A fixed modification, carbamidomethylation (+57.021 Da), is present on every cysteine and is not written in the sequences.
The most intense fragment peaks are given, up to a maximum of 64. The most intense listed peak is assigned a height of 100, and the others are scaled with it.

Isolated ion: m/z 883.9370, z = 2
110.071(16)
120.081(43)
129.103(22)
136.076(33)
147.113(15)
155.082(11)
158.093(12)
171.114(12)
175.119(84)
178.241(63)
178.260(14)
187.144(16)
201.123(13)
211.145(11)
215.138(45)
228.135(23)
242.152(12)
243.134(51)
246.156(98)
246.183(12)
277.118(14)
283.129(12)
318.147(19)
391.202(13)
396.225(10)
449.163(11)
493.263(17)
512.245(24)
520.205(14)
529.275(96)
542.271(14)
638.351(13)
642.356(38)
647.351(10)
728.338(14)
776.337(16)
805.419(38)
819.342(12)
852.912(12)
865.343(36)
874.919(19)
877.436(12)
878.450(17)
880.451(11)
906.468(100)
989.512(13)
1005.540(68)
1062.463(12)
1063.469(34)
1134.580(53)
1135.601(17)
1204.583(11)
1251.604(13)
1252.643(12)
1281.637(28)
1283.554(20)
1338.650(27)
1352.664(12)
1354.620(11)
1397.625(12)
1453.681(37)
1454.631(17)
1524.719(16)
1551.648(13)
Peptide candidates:
- LEADGFEVTYLPADAR, probability 0.99
Theoretical neutral mass: 1765.8523 Da | Bonds covered: 11 of 15 | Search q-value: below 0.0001 | Residues the ladder does not order: L1-E2, D4-G5, P12-D14
Peak labels:
mz,ion
120.08,F immonium
136.08,Y immonium
158.09,y1-NH3
175.12,y1
201.12,internal VT
211.15,internal LP
215.14,a2
243.13,b2
246.16,y2
277.12,internal FE
512.25,y5-NH3
529.28,y5
642.36,y6
805.42,y7
874.92,prec-H2O++
906.47,y8
1005.54,y9
1134.58,y10
1281.64,y11
1453.68,y13
1524.72,y14

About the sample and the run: Sampled organism(s): Moorella thermoacetica ATCC 39073. Recorded for this sample: strain: ATCC 39073. Protease used: trypsin. The spectra come from Orbitrap Fusion Lumos, and fragmentation was by HCD.